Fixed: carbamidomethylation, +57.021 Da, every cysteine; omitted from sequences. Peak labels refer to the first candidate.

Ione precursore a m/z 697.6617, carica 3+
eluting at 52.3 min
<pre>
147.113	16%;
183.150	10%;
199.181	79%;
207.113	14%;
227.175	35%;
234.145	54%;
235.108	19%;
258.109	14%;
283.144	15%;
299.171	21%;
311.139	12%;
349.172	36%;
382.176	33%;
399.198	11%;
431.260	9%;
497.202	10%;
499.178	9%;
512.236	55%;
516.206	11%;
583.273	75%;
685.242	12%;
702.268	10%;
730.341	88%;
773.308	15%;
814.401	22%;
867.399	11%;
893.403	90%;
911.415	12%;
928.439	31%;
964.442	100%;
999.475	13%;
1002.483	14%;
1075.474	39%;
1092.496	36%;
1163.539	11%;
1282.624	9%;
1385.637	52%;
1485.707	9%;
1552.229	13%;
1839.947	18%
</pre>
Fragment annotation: 147.113 (y(1)), 199.181 (a(2)), 207.113 (internal-AY-CO), 227.175 (b(2)), 234.145 (y(2)), 235.108 (internal-AY), 258.109 (internal-GEA), 283.144 (internal-YF-CO), 311.139 (internal-YF), 349.172 (y(3)), 382.176 (internal-AYF), 497.202 (internal-FAYD), 512.236 (y(4)), 583.273 (y(5)), 730.341 (y(6)), 814.401 (b(8)), 893.403 (y(7)), 911.415 (b(9)-NH3), 928.439 (b(9)), 964.442 (y(8)), 999.475 (b(10)), 1075.474 (y(9)-NH3), 1092.496 (y(9)), 1163.539 (y(10))
Possible identities:
1. IIGEATDNNAQAYFAYDSK	high
Modifications: none | Formula: C92H135N23O33 | Share of listed intensity explained: 80% | Bond coverage: 12 of 18 | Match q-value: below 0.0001 | Measured neutral mass: 2089.963 Da | Residues whose order the peaks leave open: G3-N8

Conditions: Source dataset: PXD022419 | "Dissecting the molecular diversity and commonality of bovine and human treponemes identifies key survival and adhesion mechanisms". Sample details: organism: Treponema phagedenis; material: cell pellet. Proteins were digested with trypsin. Which instrument? Q Exactive.